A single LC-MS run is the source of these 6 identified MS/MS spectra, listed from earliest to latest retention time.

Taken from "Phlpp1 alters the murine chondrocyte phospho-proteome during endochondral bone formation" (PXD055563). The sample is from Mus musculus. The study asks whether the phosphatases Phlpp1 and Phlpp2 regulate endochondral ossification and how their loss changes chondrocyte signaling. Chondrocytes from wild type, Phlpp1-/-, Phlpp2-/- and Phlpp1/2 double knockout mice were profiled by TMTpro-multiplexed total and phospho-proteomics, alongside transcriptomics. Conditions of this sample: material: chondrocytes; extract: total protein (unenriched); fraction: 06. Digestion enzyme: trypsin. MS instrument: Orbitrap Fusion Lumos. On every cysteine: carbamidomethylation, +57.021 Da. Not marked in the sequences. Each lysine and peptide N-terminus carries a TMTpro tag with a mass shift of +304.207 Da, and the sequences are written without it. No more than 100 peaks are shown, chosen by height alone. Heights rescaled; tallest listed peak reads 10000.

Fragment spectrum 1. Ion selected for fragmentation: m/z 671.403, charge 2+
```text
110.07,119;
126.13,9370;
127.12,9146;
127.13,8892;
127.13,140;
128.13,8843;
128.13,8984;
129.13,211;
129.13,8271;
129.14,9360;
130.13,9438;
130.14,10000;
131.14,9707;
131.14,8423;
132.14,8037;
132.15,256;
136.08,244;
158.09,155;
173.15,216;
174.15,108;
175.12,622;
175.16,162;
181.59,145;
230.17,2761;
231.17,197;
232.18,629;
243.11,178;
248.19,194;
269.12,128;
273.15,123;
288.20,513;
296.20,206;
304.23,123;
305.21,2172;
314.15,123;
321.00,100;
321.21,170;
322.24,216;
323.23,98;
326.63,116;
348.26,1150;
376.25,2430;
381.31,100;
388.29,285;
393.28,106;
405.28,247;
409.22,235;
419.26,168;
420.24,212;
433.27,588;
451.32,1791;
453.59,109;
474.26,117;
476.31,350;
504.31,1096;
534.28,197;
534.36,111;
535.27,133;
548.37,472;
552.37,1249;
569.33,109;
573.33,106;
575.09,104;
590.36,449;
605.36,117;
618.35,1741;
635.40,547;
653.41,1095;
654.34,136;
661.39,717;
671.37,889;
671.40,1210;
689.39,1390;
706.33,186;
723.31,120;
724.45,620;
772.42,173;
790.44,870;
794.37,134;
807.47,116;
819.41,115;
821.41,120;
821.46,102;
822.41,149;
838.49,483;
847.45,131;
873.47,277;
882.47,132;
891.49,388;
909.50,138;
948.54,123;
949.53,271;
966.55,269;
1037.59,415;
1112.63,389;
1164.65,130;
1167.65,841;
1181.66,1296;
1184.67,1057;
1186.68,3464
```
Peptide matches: {"AQNATTK": "confident, 99%"}
PTMs: only the fixed ones
Assignments:
mz,ion
126.13,reporter ion
127.12,reporter ion
127.13,reporter ion
127.13,reporter ion
128.13,reporter ion
128.13,reporter ion
129.13,reporter ion
129.13,reporter ion
129.14,reporter ion
130.13,reporter ion
130.14,reporter ion
131.14,reporter ion
131.14,reporter ion
132.14,reporter ion
132.15,reporter ion
243.11,QN internal
305.21,intact tag
314.15,QNA internal
348.26,a1
376.25,b1
451.32,y1
476.31,a2
504.31,b2
534.36,y2-H2O
552.37,y2
590.36,a3
618.35,b3
635.40,y3-H2O
653.41,y3
661.39,a4
671.40,parent++
689.39,b4
724.45,y4
772.42,b5-H2O
790.44,b5
821.46,y5-NH3
838.49,y5
873.47,b6-H2O
891.49,b6
948.54,y6-H2O
949.53,y6-NH3
966.55,y6

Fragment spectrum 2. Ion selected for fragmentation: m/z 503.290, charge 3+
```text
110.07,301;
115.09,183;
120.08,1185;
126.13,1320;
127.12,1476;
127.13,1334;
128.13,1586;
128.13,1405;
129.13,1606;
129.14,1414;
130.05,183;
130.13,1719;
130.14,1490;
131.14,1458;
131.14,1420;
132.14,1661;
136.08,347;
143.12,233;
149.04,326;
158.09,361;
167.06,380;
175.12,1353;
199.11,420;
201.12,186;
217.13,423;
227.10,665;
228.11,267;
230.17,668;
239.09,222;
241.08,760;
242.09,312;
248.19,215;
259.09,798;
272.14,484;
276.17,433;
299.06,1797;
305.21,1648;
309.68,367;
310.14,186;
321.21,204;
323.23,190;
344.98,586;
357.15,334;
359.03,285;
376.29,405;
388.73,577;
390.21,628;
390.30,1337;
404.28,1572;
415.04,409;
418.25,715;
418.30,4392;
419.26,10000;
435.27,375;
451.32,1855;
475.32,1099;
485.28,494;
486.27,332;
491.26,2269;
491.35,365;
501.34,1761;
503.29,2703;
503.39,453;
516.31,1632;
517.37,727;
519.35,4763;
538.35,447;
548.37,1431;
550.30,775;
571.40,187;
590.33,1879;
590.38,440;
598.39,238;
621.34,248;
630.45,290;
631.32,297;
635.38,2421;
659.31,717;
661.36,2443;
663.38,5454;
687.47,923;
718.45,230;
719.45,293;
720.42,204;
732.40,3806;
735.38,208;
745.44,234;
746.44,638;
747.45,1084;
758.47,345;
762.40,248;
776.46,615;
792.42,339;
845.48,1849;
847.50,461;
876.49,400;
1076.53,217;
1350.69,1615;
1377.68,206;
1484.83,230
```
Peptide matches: {"NPFLAAVTTNR": "confident, 99%"}
PTMs: only the fixed ones
Assignments:
mz,ion
120.08,Imm-F
126.13,reporter ion
127.12,reporter ion
127.13,reporter ion
128.13,reporter ion
128.13,reporter ion
129.13,reporter ion
129.14,reporter ion
130.13,reporter ion
130.14,reporter ion
131.14,reporter ion
131.14,reporter ion
132.14,reporter ion
158.09,y1-NH3
175.12,y1
201.12,VT internal
272.14,y2-NH3
305.21,intact tag
390.21,y3
419.26,b1
491.26,y4
503.29,parent+++
516.31,b2
590.33,y5
635.38,a3
661.36,y6
663.38,b3
732.40,y7
776.46,b4
845.48,y8
847.50,b5

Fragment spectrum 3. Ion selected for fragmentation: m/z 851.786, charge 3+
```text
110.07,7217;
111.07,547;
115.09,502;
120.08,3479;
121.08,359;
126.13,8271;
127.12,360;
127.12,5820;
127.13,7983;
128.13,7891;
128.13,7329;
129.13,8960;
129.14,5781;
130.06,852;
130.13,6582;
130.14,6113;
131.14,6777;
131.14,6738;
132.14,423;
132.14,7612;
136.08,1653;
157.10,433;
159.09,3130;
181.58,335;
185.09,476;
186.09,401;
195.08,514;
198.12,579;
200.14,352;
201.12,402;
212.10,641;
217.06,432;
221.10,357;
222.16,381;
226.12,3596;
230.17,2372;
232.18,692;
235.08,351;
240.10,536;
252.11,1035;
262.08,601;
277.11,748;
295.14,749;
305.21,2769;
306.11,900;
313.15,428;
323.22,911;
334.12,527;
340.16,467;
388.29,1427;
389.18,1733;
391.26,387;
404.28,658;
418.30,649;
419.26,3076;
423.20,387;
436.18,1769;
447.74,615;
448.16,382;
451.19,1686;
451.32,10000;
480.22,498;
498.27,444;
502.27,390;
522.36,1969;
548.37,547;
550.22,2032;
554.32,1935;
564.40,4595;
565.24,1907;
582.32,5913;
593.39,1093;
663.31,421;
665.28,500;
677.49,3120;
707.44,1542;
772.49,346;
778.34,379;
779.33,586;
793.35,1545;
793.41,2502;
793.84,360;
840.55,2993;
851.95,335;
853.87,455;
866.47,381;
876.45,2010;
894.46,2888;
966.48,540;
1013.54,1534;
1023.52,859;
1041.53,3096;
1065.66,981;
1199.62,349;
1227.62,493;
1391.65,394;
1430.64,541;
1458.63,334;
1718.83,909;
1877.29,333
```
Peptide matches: {"NYPNTFWM[+15.9949]NPQYLIK": "confident, 99%"}
PTMs: oxidation on M8
Assignments:
mz,ion
120.08,Imm-F
121.08,Imm-F iso1
126.13,reporter ion
127.12,reporter ion
127.12,reporter ion
127.13,reporter ion
128.13,reporter ion
128.13,reporter ion
129.13,reporter ion
129.14,reporter ion
130.13,reporter ion
130.14,reporter ion
131.14,reporter ion
131.14,reporter ion
132.14,reporter ion
132.14,reporter ion
136.08,Imm-Y
159.09,Imm-W
198.12,PQ-CO internal
212.10,PN internal
226.12,PQ internal
262.08,M[+15.9949]N internal
295.14,PNT-H2O internal
305.21,intact tag
313.15,PNT internal
334.12,WM[+15.9949] internal
340.16,NPQ internal
389.18,PQY internal
391.26,a1
419.26,b1
448.16,WM[+15.9949]N internal
451.32,y1
502.27,PQYL internal
554.32,a2
564.40,y2
582.32,b2
677.49,y3
793.41,b4
840.55,y4
866.47,a5
876.45,b5-H2O
894.46,b5
1013.54,a6
1023.52,b6-H2O
1041.53,b6
1065.66,y6
1199.62,a7
1227.62,b7

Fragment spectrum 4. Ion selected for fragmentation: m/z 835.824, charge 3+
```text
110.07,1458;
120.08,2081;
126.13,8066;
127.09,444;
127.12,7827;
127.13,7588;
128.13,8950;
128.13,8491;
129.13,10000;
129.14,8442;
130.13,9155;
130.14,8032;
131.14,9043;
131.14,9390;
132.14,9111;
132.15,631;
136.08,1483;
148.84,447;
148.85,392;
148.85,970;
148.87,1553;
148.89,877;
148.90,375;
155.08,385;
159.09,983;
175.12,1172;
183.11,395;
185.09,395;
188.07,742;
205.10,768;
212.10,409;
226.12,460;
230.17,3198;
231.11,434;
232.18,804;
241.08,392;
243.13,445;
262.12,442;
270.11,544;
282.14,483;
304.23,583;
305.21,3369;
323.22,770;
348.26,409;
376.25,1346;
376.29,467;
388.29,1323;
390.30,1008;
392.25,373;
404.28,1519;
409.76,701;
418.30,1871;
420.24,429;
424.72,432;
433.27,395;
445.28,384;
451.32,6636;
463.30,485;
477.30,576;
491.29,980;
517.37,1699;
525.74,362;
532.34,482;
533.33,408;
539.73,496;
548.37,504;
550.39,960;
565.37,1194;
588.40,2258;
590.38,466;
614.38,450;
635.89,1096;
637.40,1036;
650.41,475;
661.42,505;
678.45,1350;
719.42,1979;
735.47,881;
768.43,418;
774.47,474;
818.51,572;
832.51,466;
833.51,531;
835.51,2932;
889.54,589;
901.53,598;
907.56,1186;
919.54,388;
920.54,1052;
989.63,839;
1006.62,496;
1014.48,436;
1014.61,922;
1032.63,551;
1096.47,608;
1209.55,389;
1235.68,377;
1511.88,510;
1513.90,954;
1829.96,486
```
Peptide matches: {"VLAFTAVGDGPPSPTIQVK": "confident, 99%"}
PTMs: only the fixed ones
Assignments:
mz,ion
120.08,Imm-F
126.13,reporter ion
127.12,reporter ion
127.13,reporter ion
128.13,reporter ion
128.13,reporter ion
129.13,reporter ion
129.14,reporter ion
130.13,reporter ion
130.14,reporter ion
131.14,reporter ion
131.14,reporter ion
132.14,reporter ion
132.15,reporter ion
270.11,DGP internal
282.14,PPS internal
305.21,intact tag
376.29,a1
404.28,b1
451.32,y1
517.37,b2
550.39,y2
588.40,b3
635.89,y9++
661.42,y3-NH3
678.45,y3
735.47,b4
818.51,b5-H2O
889.54,b6-H2O
907.56,b6
989.63,y6
1006.62,b7

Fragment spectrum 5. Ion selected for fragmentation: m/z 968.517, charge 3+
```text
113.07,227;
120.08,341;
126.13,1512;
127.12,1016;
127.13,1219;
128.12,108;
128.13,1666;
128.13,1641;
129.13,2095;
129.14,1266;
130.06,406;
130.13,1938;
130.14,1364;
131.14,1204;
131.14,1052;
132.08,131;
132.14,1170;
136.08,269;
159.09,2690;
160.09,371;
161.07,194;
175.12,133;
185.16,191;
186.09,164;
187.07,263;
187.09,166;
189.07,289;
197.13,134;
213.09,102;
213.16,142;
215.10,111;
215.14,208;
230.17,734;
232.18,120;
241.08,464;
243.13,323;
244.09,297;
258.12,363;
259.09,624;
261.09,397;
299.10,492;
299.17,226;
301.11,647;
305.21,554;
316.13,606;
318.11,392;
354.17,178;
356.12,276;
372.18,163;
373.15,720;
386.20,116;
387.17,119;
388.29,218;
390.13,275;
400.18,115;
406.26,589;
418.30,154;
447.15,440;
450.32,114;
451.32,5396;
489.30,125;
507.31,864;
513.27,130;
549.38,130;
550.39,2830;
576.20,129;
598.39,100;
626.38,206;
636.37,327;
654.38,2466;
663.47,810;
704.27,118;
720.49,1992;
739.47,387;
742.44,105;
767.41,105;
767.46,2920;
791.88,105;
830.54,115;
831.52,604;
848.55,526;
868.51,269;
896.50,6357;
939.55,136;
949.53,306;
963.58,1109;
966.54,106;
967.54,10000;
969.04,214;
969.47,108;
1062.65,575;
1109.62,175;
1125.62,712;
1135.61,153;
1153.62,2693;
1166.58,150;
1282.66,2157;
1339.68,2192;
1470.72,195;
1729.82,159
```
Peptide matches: {"TTFLEAWEGMEELVDQGLVK": "confident, 99%"}
PTMs: only the fixed ones
Assignments:
mz,ion
120.08,Imm-F
126.13,reporter ion
127.12,reporter ion
127.13,reporter ion
128.12,reporter ion
128.13,reporter ion
128.13,reporter ion
129.13,reporter ion
129.14,reporter ion
130.13,reporter ion
130.14,reporter ion
131.14,reporter ion
131.14,reporter ion
132.14,reporter ion
159.09,Imm-W
160.09,Imm-W iso1
161.07,GM-CO internal
185.16,LV-CO internal
186.09,QG internal
187.07,EG internal
189.07,GM internal
213.16,LV internal
215.10,VD internal
215.14,LE-CO internal
241.08,EE-H2O internal
243.13,LE internal
244.09,DQ internal
258.12,AW internal
259.09,EE internal
261.09,ME internal
299.17,QGL internal
301.11,DQG internal
305.21,intact tag
316.13,WE internal
318.11,EGM internal
354.17,EEL-H2O internal
372.18,EEL internal
373.15,WEG internal
387.17,EAW internal
390.13,MEE internal
400.18,VDQG internal
406.26,b1
447.15,EGME internal
451.32,y1
489.30,b2-H2O
507.31,b2
550.39,y2
626.38,a3
636.37,b3-H2O
654.38,b3
663.47,y3
720.49,y4
739.47,a4
767.46,b4
831.52,y5-NH3
848.55,y5
868.51,a5
896.50,b5
949.53,b6-H2O
963.58,y6
1062.65,y7
1125.62,a7
1135.61,b7-H2O
1153.62,b7
1282.66,b8
1339.68,b9
1470.72,b10

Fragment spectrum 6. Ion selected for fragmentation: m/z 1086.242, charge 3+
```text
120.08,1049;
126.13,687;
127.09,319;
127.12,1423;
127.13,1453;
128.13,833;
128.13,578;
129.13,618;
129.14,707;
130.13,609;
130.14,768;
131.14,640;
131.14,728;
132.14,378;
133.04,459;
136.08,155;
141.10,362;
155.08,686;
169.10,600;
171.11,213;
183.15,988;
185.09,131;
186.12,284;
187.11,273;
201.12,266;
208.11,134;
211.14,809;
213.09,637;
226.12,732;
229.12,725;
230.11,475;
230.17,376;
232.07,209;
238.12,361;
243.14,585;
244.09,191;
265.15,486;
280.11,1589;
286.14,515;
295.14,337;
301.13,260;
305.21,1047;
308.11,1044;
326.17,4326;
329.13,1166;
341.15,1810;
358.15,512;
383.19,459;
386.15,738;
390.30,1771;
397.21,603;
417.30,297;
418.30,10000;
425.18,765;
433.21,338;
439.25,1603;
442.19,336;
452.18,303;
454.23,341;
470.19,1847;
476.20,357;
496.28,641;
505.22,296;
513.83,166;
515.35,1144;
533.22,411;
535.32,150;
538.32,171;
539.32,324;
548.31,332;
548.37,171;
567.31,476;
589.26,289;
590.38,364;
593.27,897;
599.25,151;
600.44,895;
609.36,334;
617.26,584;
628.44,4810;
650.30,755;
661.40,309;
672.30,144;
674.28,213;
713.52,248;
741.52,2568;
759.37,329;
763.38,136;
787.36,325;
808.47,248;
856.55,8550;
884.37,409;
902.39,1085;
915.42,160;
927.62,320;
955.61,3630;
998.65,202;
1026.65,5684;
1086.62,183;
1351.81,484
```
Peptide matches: {"LPIIDVAPLDIGAPDQEFGLDIGPACFV": "fairly confident, 90%"}
PTMs: only the fixed ones
Assignments:
mz,ion
120.08,Imm-F
126.13,reporter ion
127.09,GP-CO internal
127.12,reporter ion
127.13,reporter ion
128.13,reporter ion
128.13,reporter ion
129.13,reporter ion
129.14,reporter ion
130.13,reporter ion
130.14,reporter ion
131.14,reporter ion
131.14,reporter ion
132.14,reporter ion
133.04,Imm-C(cam)
141.10,AP-CO internal
155.08,GP internal
169.10,AP internal
171.11,VA internal
183.15,PI-CO internal
185.09,PD-CO internal
201.12,ID-CO internal
211.14,PI internal
213.09,PD internal
226.12,GAP internal
229.12,ID internal
232.07,AC internal
244.09,DQ internal
265.15,y2
280.11,CF-CO internal
286.14,DVA internal
305.21,intact tag
308.11,CF internal
326.17,PLD internal
329.13,PAC internal
341.15,PDQ internal
383.19,DVAP internal
386.15,GPAC internal
390.30,a1
397.21,APLD internal
418.30,b1
425.18,y3
433.21,FGLD internal
439.25,PIID internal
470.19,PDQE internal
476.20,PACF internal
496.28,PLDIG internal
515.35,b2
538.32,PIIDV internal
567.31,PLDIGA internal
593.27,y5
600.44,a3
609.36,PIIDVA internal
617.26,PDQEF internal
628.44,b3
650.30,y6
674.28,PDQEFG internal
713.52,a4
741.52,b4
763.38,y7
856.55,b5
927.62,a6
955.61,b6
998.65,a7
1026.65,b7
1351.81,b10